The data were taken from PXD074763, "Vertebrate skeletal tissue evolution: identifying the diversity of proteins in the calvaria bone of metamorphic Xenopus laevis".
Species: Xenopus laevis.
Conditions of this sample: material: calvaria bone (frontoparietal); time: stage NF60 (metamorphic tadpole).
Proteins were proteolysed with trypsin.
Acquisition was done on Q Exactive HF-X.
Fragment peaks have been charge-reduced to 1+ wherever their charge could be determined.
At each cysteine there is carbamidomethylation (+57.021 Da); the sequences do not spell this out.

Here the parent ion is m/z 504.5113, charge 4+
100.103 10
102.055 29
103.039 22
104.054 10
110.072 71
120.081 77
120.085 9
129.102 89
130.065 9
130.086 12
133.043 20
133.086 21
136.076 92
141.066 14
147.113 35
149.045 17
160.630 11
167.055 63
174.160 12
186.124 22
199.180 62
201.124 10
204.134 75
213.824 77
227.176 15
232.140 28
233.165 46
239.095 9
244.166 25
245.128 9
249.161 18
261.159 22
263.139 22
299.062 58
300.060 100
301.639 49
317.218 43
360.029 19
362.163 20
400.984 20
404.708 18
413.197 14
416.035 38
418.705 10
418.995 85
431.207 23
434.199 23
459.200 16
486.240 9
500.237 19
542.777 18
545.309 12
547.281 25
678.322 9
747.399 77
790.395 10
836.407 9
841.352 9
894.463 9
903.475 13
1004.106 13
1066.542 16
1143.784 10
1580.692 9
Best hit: ILGEHYVHYLENTEIGK
Assignment confidence: 0.90
Modifications: none
Calculated monoisotopic mass: 2014.0160 Da
Precursor error: +0.1 ppm
Cleavages seen: 7 of 16
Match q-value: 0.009
Stretches of unproven order: G3-H8, E11-E14
Fragment matches: imm. E at 102.055, imm. H at 110.072, y1-H2O at 129.102, y1-NH3 at 130.086, imm. Y at 136.076, y1 at 147.113, y2-H2O at 186.124, a2 at 199.180, y2 at 204.134, b2 at 227.176, y3 at 317.218, y7 at 790.395, y8 at 903.475, y9 at 1066.542